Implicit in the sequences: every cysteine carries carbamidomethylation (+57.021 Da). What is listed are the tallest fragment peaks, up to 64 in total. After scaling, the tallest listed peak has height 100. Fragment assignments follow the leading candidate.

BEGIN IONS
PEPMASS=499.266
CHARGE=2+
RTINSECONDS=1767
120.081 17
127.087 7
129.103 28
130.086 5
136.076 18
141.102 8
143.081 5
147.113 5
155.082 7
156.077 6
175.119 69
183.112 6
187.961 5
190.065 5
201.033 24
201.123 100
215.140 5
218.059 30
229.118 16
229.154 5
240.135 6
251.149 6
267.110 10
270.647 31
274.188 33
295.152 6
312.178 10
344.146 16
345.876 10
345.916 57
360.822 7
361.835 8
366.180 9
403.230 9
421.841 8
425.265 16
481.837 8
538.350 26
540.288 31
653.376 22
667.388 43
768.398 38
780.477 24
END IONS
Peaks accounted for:
mz,ion
175.119,y1
312.178,y2
425.265,y3
538.350,y4
667.388,y5
780.477,y6
218.059,b2
295.152,y2-NH3
190.065,a2
Sequences that fit:
  GCIELLHR (99%)
Formula: C42H72N14O12S; Calculated mass: 996.5175 Da; Explained intensity: 28%; Backbone bonds with an ion: 6 of 7; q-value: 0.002; Order not shown by the fragments: G1-C2

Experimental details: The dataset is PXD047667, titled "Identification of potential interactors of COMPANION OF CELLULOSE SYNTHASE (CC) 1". Sampled organism(s): Arabidopsis thaliana. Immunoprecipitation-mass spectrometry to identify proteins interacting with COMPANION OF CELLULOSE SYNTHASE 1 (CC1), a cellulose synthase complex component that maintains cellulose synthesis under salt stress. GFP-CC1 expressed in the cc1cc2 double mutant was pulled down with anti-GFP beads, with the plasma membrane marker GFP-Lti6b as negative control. Experimental condition: material: seedlings; time: 10 days growth; medium: liquid half-strength Murashige and Skoog with 1% sucrose; extract: microsomal fraction, anti-GFP immunoprecipitation. For digestion, trypsin was used. MS/MS on Q Exactive HF, fragmentation by HCD.